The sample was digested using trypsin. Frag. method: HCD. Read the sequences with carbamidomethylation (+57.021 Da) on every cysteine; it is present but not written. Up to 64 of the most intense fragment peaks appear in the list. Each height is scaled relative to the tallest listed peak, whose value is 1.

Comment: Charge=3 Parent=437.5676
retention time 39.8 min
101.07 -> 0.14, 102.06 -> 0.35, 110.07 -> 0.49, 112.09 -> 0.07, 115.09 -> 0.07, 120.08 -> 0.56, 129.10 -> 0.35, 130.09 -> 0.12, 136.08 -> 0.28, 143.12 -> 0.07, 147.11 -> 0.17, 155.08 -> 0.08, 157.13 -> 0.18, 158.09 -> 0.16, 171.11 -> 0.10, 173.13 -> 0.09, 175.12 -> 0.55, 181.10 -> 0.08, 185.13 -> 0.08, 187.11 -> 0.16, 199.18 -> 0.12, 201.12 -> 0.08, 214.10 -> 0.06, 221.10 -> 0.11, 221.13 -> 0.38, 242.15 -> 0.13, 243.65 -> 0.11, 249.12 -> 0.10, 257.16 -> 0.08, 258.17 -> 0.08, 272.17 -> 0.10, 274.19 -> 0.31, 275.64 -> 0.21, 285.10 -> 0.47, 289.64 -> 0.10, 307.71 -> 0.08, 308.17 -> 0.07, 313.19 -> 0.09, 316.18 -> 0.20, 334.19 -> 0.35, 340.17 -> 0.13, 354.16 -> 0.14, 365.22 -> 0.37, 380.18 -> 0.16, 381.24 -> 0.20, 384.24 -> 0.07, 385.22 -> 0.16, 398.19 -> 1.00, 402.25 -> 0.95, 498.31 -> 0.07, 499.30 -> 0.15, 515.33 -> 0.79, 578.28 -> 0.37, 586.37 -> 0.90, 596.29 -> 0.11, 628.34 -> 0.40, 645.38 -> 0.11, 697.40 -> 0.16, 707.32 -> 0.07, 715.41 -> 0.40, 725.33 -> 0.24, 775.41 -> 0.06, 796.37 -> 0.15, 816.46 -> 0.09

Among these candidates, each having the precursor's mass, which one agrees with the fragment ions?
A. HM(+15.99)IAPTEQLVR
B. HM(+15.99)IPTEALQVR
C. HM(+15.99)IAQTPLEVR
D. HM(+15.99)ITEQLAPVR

B fits best.

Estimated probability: 0.99
Peak identities: 175.12 y1, 274.19 y2, 402.25 y3, 515.33 y4, 258.17 y4^2, 586.37 y5, 715.41 y6, 816.46 y7, 285.10 b2, 398.19 b3, 596.29 b5, 725.33 b6, 796.37 b7, 158.09 y1-NH3, 257.16 y2-NH3, 384.24 y3-H2O, 385.22 y3-NH3, 498.31 y4-NH3, 697.40 y6-H2O, 221.10 b2-CH4SO, 334.19 b3-CH4SO, 380.18 b3-H2O, 578.28 b5-H2O, 289.64 b5-H2O^2, 707.32 b6-H2O, 354.16 b6-H2O^2, 157.13 internal AL-CO, 185.13 internal AL, 242.15 internal LQ, 313.19 internal ALQ, 101.07 Q immonium, 102.06 E immonium, 110.07 H immonium, 112.09 R-NH3 immonium